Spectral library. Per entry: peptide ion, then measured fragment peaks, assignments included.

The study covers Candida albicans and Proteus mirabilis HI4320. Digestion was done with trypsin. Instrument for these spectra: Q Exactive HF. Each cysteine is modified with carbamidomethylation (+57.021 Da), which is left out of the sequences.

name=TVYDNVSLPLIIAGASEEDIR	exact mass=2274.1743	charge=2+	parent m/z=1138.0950
mz,relative abundance,annotation
1585.847,7,
1583.865,28,y15+
1497.787,8,
1496.822,10,y14+
1383.747,89,y13+
1060.527,17,y10+
948.437,7,
947.446,20,y9+
876.406,16,y8+
748.348,6,y6+
744.313,7,
692.324,7,b6+
675.305,7,b6-NH3+
576.237,6,
575.248,7,b5-H2O+
548.240,8,
532.276,7,y4+
492.206,17,int. VYDN
479.211,6,b4+
464.213,8,
447.190,8,
403.230,7,y3+
393.140,20,int. YDN
383.227,8,
365.220,7,
346.177,8,b3-H2O+
329.146,8,int. DNV
324.228,9,int. LPL
301.153,6,int. NVS
288.203,100,y2+
283.138,6,int. NVS-H2O
279.097,12,int. YD
233.095,6,
230.075,8,int. DN
211.144,11,int. LP
201.123,20,b2+
186.124,6,
175.119,20,y1+
173.128,25,a2+
136.076,23,imm. Y
How sure: 99%

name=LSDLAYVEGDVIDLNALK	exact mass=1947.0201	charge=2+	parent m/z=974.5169
mz,relative abundance,annotation
1448.766,12,y13+
1285.699,18,y12+
1186.631,25,y11+
1057.587,24,y10+
885.544,12,y8+
786.472,17,y7+
673.388,29,y6+
629.280,10,
558.361,35,y5+
550.250,17,
527.282,11,
514.247,10,
500.268,8,b5+
455.249,10,
445.277,29,y4+
429.236,9,b4+
428.250,9,y4-NH3+
414.196,18,int. DLNA
401.237,12,a4+
401.165,14,int. VEGD
387.188,44,int. SDLA
383.155,9,
369.177,19,
348.193,13,int. LAY
342.162,11,
331.235,11,y3+
316.150,100,b3+
300.154,24,int. DLA
299.172,17,int. LNA
298.139,41,b3-H2O+
263.139,9,int. YV
260.197,11,y2+
235.144,11,int. YV-CO
235.107,15,int. AY
229.118,25,int. DL
201.123,30,b2+
185.128,21,int. LA
157.133,11,int. LA-CO
147.113,9,y1+
136.076,27,imm. Y
How sure: 99%

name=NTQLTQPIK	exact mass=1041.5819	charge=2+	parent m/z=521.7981
mz,relative abundance,annotation
759.414,14,
699.442,19,y6+
586.361,16,y5+
471.236,10,
468.286,14,y4-NH3+
458.272,22,
357.250,59,y3+
325.187,10,
320.135,10,
317.218,31,
308.171,14,
263.139,36,
260.198,19,y2+
249.098,15,
235.109,11,
230.114,18,
218.151,17,
216.232,10,
216.098,12,b2+
211.144,14,
209.104,24,
205.097,20,
204.135,60,
198.087,10,b2-H2O+
188.102,16,a2+
186.123,10,
183.150,26,
177.102,23,
175.119,39,
171.076,15,
158.093,13,
147.113,82,y1+
143.118,14,
143.082,16,
136.076,41,
131.118,14,
130.087,60,y1-NH3+
129.103,100,y1-H2O+
129.066,21,
120.081,37,
How sure: 99%